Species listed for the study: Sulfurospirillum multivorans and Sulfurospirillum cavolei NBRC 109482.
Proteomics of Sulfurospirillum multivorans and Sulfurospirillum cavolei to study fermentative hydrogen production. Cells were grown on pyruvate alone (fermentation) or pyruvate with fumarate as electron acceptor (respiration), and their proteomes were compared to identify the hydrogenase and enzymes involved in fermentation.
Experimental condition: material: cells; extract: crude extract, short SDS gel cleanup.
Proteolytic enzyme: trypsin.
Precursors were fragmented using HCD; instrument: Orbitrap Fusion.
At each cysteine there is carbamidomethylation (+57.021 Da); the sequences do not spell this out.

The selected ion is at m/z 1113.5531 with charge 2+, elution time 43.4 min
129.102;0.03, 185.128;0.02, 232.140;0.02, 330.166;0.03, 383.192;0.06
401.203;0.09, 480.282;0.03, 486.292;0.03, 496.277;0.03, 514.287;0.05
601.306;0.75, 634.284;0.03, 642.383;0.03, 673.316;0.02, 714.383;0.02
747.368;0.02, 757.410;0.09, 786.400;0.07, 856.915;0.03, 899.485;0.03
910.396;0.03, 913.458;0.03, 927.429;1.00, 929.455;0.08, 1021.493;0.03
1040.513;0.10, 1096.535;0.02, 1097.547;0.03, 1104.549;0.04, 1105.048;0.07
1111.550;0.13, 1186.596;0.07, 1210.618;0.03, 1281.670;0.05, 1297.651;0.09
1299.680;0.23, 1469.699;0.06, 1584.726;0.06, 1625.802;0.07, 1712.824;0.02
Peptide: ALSELKDGDSVAIPNDPSNAGR
Estimated confidence: 99%
Competing matches: n/a
Chemical formula: C92H152N28O36
Mass error: -0.3 ppm
Matched intensity: 92%
Bonds covered: 12 of 21
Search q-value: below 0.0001
Taxon: Sulfurospirillum multivorans
Precursor neutral mass: 2225.092 Da
Ions assigned: y9 927.429, y6 601.306, b13 1299.680, y11 1111.550, y10 1040.513, b7 757.410, y13 1297.651, b4 401.203, b9 929.455, prec-NH3++ 1105.048, b16 1625.802, b12 1186.596, b4-H2O 383.192, y16 1584.726, y15 1469.699, b5 514.287, b13-H2O 1281.670, prec-H2O++ 1104.549, y17++ 856.915, a5 486.292, internal LSE 330.166, b11-H2O 1097.547, y12 1210.618, b6 642.383, y18++ 913.458, b5-H2O 496.277, y20++ 1021.493, y9-NH3 910.396, b2 185.128, y17 1712.824, y2 232.140